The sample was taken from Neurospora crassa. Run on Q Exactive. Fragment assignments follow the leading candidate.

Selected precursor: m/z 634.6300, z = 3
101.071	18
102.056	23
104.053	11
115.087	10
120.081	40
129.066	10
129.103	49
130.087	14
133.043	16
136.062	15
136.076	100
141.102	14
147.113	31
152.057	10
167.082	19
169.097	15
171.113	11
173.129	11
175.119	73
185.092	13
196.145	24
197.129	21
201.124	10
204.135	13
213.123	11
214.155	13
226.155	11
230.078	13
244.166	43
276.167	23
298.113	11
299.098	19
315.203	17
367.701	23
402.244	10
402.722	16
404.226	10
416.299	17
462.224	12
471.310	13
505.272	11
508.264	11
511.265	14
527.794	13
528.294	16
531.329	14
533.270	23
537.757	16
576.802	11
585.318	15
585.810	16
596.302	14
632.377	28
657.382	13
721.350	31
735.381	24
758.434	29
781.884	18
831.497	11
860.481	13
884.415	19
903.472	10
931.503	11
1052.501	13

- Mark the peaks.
  y1 +R 175.119 | y5 533.270 | y7 +ST 721.350 | y8 +Y 884.415 | y10 +PA 1052.501 | y15-H3PO4^2 781.884 | a1 101.071 | a2 214.155 | immonium E 102.056 | immonium Y 136.076

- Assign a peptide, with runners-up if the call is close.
  QLDGRLS(ph)PAYSTAASER
Probability correct: 0.99

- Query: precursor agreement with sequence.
  We calculate m/z 634.6299, so the error is +0.1 ppm.

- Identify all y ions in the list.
  y1, y5, y7, y8 and y10.

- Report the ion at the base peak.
  The identity of the m/z 136.076 peak is immonium Y: the immonium ion of tyrosine.